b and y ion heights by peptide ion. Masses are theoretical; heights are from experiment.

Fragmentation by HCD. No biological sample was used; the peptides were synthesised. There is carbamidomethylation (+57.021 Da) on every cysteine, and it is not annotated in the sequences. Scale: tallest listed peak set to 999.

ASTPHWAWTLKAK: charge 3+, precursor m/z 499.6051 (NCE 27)
147.113 120 "y1"; 159.076 210 "b2"; 218.150 90 "y2"; 230.168 10 "y4++"
280.692 50 "y5++"; 346.245 70 "y3"; 373.732 50 "y6++"; 376.180 10 "b7++"
409.250 10 "y7++"; 459.329 140 "y4"; 469.219 20 "b8++"; 502.290 70 "y8++"
560.377 250 "y5"; 570.819 619 "y9++"; 619.346 999 "y10++"; 640.333 30 "b11++"
669.870 420 "y11++"; 675.851 50 "b12++"; 680.315 20 "b6"; 713.385 569 "y12++"
746.456 130 "y6"; 751.352 50 "b7"; 817.493 120 "y7"; 937.432 20 "b8"
1003.572 140 "y8"; 1140.631 30 "y9"

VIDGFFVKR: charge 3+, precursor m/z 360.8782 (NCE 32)
175.119 699 "y1"; 213.160 40 "b2"; 275.179 180 "y4++"; 303.214 300 "y2"
348.713 140 "y5++"; 377.224 100 "y6++"; 402.282 490 "y3"; 434.737 90 "y7++"
549.351 999 "y4"; 696.419 140 "y5"; 753.441 370 "y6"; 868.468 460 "y7"

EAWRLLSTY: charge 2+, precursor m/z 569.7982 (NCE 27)
182.081 999 "y1"; 201.087 90 "b2"; 283.129 679 "y2"; 328.679 20 "b5++"
370.161 220 "y3"; 385.221 40 "b6++"; 428.737 20 "b7++"; 469.758 20 "y7++"
483.245 20 "y4"; 543.267 210 "b4"; 596.329 20 "y5"; 656.352 170 "b5"
752.430 320 "y6"; 769.436 929 "b6"; 856.468 519 "b7"; 938.509 370 "y7"
957.515 579 "b8"; 1009.547 30 "y8"

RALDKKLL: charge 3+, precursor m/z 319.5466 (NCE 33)
132.102 290 "y1"; 228.146 739 "b2"; 341.230 400 "b3"; 356.727 210 "b6++"
373.281 150 "y3"; 413.269 150 "b7++"; 456.257 999 "b4"; 501.376 100 "y4"
584.352 410 "b5"; 712.446 80 "b6"